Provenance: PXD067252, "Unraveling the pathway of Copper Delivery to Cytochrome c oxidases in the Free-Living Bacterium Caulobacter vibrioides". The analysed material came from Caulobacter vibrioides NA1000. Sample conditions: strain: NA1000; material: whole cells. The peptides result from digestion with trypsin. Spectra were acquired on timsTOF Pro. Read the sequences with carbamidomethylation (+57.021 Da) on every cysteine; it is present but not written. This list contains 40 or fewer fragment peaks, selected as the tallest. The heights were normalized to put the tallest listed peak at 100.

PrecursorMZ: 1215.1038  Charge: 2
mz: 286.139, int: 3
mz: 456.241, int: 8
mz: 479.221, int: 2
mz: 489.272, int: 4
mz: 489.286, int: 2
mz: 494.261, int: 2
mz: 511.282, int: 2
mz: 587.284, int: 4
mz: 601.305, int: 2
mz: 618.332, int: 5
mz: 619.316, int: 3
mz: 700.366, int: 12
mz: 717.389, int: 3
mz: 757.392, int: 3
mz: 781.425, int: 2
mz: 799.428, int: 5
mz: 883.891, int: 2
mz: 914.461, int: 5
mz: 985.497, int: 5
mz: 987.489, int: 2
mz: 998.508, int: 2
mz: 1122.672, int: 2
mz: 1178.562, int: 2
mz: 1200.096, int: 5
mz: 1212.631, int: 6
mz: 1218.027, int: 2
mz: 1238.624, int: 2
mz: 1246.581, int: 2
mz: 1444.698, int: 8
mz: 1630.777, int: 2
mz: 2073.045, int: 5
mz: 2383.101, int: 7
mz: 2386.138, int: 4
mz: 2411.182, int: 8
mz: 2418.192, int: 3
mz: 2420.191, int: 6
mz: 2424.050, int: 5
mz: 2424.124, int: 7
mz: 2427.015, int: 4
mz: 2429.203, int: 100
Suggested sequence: DLGAVMLVDAGGIQENEVESLNR
Assignment confidence: near certain
Chemical formula: C101H169N29O38S; Theoretical neutral mass: 2428.1904 Da; Intensity explained: 69%; Neutral mass: 2428.193 Da; Stretches of unproven order: D1-G3, G11-I13, Q14-E17, S20-R23
Marked peaks:
b3: 286.139
b5: 456.241
y4: 489.272
b6: 587.284
y5-NH3: 601.305
y5: 618.332
b7: 700.366
y6: 717.389
b8-H2O: 781.425
b8: 799.428
b9: 914.461
b10: 985.497
y18(2+): 987.489
b13: 1212.631
y13: 1444.698
y15: 1630.777
y19: 2073.045
prec: 2429.203